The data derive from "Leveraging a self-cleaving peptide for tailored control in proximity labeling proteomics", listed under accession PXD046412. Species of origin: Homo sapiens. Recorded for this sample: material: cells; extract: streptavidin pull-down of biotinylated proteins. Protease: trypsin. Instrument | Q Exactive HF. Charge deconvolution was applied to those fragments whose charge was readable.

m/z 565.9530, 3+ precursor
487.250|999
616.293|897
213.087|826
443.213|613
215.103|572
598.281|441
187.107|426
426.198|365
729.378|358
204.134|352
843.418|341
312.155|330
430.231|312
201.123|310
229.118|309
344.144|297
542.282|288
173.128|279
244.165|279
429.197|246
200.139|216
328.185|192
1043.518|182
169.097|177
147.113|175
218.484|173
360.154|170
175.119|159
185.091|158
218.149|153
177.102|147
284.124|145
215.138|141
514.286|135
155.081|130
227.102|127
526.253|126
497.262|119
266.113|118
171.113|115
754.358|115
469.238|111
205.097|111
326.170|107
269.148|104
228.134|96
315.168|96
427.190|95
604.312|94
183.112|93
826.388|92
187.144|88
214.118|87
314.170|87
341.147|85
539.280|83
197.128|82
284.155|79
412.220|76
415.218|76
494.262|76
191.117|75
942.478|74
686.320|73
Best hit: VDIDVPDVNIEGPDAK
Chance of being right: 45%
Other contenders: VDVDIPDVNIEGPDAK, 25%
Peak assignments (top candidate): y1 = 147.113 | GP internal = 155.081 | PD-CO internal = 185.091 | a2 = 187.107 | VP internal = 197.128 | y2-H2O = 200.139 | y2-NH3 = 201.123 | PD internal = 213.087 | VN internal = 214.118 | b2 = 215.103 | y2 = 218.149 | NI internal = 228.134 | DI internal = 229.118 | EGP-H2O internal = 266.113 | EGP internal = 284.124 | DVP internal = 312.155 | y3-H2O = 315.168 | b3 = 328.185 | GPDA internal = 341.147 | DID internal = 344.144 | y4-H2O = 412.220 | a4 = 415.218 | PDVN internal = 426.198 | y4 = 430.231 | b4 = 443.213 | y5-H2O = 469.238 | y5 = 487.250 | a5 = 514.286 | PDVNI internal = 539.280 | b5 = 542.282 | y6-H2O = 598.281 | y6 = 616.293 | y7 = 729.378 | b7 = 754.358 | y8-NH3 = 826.388 | y8 = 843.418 | y9 = 942.478